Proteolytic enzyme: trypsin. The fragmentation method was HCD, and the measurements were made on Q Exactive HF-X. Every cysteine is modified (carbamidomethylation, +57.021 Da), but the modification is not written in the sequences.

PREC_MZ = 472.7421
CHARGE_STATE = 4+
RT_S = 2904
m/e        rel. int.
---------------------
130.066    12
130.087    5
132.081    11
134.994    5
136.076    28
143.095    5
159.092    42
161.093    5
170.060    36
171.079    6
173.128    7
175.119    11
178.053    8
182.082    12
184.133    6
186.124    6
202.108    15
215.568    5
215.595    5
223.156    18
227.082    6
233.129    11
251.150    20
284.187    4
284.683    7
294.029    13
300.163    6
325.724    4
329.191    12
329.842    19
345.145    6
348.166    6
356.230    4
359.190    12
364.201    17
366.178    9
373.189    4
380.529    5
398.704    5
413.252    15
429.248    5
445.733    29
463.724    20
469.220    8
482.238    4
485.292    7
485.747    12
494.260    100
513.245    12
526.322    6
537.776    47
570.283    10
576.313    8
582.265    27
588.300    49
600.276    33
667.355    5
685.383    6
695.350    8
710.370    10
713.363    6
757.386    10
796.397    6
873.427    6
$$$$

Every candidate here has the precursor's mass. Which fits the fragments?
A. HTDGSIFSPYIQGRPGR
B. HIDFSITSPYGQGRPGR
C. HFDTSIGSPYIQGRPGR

Choice B (HIDFSITSPYGQGRPGR). Matched ions (b and y): 3 for A, 14 for B and 3 for C.

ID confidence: 0.99
Ions assigned: 175.119 = y1, 329.191 = y3, 485.292 = y4, 364.201 = y7 2+, 445.733 = y8 2+, 494.260 = y9 2+, 329.842 = y9 3+, 537.776 = y10 2+, 588.300 = y11 2+, 251.150 = b2, 366.178 = b3, 513.245 = b4, 600.276 = b5, 713.363 = b6, 710.370 = y7-NH3, 873.427 = y8-NH3, 485.747 = y9-NH3 2+, 348.166 = b3-H2O, 582.265 = b5-H2O, 695.350 = b6-H2O, 796.397 = b7-H2O, 398.704 = b7-H2O 2+, 223.156 = a2, 136.076 = imm. Y